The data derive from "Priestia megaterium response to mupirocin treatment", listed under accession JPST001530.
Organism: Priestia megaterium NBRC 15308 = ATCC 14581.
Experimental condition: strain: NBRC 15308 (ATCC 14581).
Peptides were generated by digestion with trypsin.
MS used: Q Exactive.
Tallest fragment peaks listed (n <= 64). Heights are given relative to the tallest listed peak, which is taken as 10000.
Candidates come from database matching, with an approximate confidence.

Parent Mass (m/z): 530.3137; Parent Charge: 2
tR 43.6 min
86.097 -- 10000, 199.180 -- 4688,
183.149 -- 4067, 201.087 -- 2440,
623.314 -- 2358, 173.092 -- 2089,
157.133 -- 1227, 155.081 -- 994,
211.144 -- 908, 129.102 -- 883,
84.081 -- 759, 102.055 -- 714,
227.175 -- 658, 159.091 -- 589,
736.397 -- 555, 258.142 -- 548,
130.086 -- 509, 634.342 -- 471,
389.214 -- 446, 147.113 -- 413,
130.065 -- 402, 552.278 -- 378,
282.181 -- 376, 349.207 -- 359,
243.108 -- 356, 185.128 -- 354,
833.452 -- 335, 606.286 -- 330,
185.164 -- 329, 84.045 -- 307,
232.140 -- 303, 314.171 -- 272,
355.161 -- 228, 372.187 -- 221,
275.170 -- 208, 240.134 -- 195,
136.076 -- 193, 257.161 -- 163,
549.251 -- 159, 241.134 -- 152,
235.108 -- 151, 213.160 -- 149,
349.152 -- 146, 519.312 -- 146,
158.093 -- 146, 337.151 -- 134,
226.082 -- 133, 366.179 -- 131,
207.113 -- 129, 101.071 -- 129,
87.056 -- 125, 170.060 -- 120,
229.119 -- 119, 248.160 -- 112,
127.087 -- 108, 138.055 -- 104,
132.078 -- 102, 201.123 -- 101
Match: LLPIAYNQK
Chance of being right: 0.99
Elemental formula: C50H82N12O13
Error: +0.4 ppm
Bond coverage: 7 of 8
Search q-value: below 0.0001
From protein: Putative NAD(P)H nitroreductase yodC (BG04_3605, A0A0B6AE56)
Taxon: Priestia megaterium
Precursor neutral mass: 1058.613 Da
Stretches of unproven order: none
Assignments: {"imm Q-NH3": 84.045, "imm K-NH3": 84.081, "imm L/I": 86.097, "imm N": 87.056, "imm Q": 101.071, "y1-H2O": 129.102, "y1-NH3": 130.086, "imm Y": 136.076, "y1": 147.113, "internal-IA-CO": 157.133, "internal-LP-CO": 183.149, "internal-IA": 185.128, "a2": 199.180, "internal-AY-CO": 207.113, "internal-LP": 211.144, "b2": 227.175, "internal-AY": 235.108, "internal-NQ": 243.108, "y2-H2O": 257.161, "y2-NH3": 258.142, "y2": 275.170, "internal-PIA": 282.181, "internal-AYN": 349.152, "y3-NH3": 372.187, "y3": 389.214, "y4": 552.278, "y5-NH3": 606.286, "y5": 623.314, "y6": 736.397, "y7": 833.452}